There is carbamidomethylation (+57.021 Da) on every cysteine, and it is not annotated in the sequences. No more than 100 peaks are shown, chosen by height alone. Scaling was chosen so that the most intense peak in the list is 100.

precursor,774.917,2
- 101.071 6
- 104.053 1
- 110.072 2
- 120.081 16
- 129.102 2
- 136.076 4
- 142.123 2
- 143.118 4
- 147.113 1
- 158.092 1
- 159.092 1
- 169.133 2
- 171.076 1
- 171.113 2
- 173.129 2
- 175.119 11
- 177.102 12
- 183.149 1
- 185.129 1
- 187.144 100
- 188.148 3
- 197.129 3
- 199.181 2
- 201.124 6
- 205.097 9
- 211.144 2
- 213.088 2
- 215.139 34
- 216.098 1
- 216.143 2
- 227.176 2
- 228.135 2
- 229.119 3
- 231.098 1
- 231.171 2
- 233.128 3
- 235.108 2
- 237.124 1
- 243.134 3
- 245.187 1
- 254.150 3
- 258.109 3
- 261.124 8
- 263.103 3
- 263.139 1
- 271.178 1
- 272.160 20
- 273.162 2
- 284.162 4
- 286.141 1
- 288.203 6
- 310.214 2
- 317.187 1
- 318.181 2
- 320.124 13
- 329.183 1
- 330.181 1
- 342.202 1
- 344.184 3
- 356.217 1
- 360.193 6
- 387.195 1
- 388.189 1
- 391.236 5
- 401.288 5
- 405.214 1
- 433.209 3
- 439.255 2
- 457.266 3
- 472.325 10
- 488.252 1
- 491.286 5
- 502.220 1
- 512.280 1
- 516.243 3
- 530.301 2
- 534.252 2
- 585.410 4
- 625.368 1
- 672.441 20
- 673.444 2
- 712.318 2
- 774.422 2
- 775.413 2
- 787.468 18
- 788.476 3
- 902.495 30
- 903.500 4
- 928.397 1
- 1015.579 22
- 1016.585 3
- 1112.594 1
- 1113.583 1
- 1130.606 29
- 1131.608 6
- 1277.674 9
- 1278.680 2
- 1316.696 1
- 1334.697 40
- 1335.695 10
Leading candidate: TLGFDLDDSIALLR, 0.99
PTMs: none | Calculated mass: 1547.8195 Da | Bond coverage: 12 of 13 | Organism: Saccharomyces cerevisiae | Precursor neutral mass: 1547.819 Da | Specificity: one end was not made by the enzyme | Order not shown by the fragments: T1-L2
Fragment matches:
a2	187.144
y12	1334.697
b2	215.139
y8	902.495
y10	1130.606
y9	1015.579
b3	272.160
y6	672.441
y7	787.468
imm. F	120.081
GFD internal	320.124
GF-CO internal	177.102
y1	175.119
y12 iso1	1335.695
y4	472.325
y11	1277.674
GF internal	205.097
SI internal	201.124
y2	288.203
y10 iso1	1131.608
y3	401.288
y5	585.410
LG-CO internal	143.118
y8 iso1	903.500
FD internal	263.103
DL internal	229.119
y9 iso1	1016.585
b2-H2O	197.129
b3-H2O	254.150
LGFD internal	433.209
a2 iso1	188.148
b5-H2O	516.243
y7 iso1	788.476
y6 iso1	673.444
FD-CO internal	235.108
SI-CO internal	173.129
LG internal	171.113
b5	534.252
LGF internal	318.181
LL internal	227.176
b2 iso1	216.143
y11 iso1	1278.680
b3 iso1	273.162
LL-CO internal	199.181
y12-H2O	1316.696
y2-NH3	271.178
y10-H2O	1112.594
y10-NH3	1113.583
IA internal	185.129
y1-NH3	158.092

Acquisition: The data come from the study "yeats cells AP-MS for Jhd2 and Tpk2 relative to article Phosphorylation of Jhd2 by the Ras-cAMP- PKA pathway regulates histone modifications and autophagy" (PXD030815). Organism: Saccharomyces cerevisiae. Recorded for this sample: material: affinity-purified protein complexes from cell lysate; medium: YPD rich medium; time: grown to OD600 1.0; extract: anti-FLAG or IgG bead affinity purification, on-bead trypsin digest. The enzyme used for digestion was trypsin. Fragmentation was carried out by HCD, with Q Exactive HF as the instrument.